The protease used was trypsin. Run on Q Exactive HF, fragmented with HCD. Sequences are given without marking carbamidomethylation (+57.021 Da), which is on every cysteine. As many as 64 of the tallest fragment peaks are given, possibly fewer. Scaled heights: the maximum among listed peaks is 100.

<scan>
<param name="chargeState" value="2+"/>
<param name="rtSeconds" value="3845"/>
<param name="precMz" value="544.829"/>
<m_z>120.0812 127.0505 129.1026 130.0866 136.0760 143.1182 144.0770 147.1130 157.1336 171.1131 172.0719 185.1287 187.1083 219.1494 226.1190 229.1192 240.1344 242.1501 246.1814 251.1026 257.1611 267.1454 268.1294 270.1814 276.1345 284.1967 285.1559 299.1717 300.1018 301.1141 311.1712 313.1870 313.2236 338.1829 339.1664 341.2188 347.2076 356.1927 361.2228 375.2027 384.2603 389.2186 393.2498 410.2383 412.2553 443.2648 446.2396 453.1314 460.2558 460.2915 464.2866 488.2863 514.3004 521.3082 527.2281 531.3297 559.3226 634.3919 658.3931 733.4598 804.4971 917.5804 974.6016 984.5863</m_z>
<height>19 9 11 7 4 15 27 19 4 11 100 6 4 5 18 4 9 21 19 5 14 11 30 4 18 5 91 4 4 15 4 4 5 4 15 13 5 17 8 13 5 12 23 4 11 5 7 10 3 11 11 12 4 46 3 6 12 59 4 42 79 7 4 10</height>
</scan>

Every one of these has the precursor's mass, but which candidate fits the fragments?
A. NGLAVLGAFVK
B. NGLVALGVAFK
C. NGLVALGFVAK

Chosen: A (NGLAVLGAFVK).

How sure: confident
Matched peaks:
imm(F)	120.0812
y1-H2O	129.1026
y1-NH3	130.0866
GL-CO internal	143.1182
a2	144.0770
y1	147.1130
LA-CO internal	157.1336
GL internal	171.1131
b2	172.0719
LA internal	185.1287
GLA internal	242.1501
y2	246.1814
a3	257.1611
b3-H2O	267.1454
b3-NH3	268.1294
VLG internal	270.1814
GAF internal	276.1345
LAV internal	284.1967
b3	285.1559
b4-H2O	338.1829
b4-NH3	339.1664
GLAV internal	341.2188
b4	356.1927
GAFV internal	375.2027
LGAF internal	389.2186
y3	393.2498
y4	464.2866
y5	521.3082
y6	634.3919
y7	733.4598
y8	804.4971
y9	917.5804
y10	974.6016